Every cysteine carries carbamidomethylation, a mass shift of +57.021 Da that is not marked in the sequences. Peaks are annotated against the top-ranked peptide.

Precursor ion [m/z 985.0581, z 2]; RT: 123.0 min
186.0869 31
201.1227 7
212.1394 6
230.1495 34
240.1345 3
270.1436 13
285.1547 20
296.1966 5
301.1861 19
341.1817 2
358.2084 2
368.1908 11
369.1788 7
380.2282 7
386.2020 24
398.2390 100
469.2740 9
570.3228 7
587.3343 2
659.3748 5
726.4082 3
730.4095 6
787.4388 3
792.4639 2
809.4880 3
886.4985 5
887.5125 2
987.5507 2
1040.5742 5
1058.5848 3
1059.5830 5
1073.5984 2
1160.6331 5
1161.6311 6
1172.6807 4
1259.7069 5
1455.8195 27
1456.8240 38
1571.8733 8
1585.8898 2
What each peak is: 301.1861: y3+ +PGK | 398.2390: y4+ +P | 469.2740: y5+ +A | 570.3228: y6+ +T | 726.4082: y8+ +GV | 1073.5984: y11+ +YIA | 1160.6331: y12+ +S | 1259.7069: y13+ +V | 1455.8195: y15+ +PV | 792.4639: y16++ +K | 186.0869: b2+ +AN | 285.1547: b3+ +V | 386.2020: b4+ +T | 809.4880: b8+ | 1059.5830: b10+ +SY | 1571.8733: b16+ | 380.2282: y4-H2O+ | 368.1908: b4-H2O+ | 369.1788: b4-NH3+ | 358.2084: a4+ | 201.1227: internal-VT | 212.1394: internal-TK-H2O | 230.1495: internal-TK | 270.1436: internal-TAP | 296.1966: internal-PVV | 659.3748: internal-PVVSYI | 1161.6311: y12+ M+1 | 1456.8240: y15+ M+1
Proposed peptide: ANVTKPVVSYIAGVTAPPGK
Assignment confidence: 0.99
Molecular formula: C90H149N23O26; Monoisotopic mass: 1968.1044 Da; Bond coverage: 13 of 19; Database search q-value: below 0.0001; Taxon: Pseudomonas aeruginosa; Observed mass: 1968.102 Da

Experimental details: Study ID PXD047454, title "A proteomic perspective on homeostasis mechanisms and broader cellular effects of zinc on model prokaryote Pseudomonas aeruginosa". The sample was obtained from Pseudomonas aeruginosa PAO1. Experimental condition: material: cells; medium: M9 minimal medium; time: 16 h (mid-log phase). Digestion was done with trypsin. The data come from Q Exactive.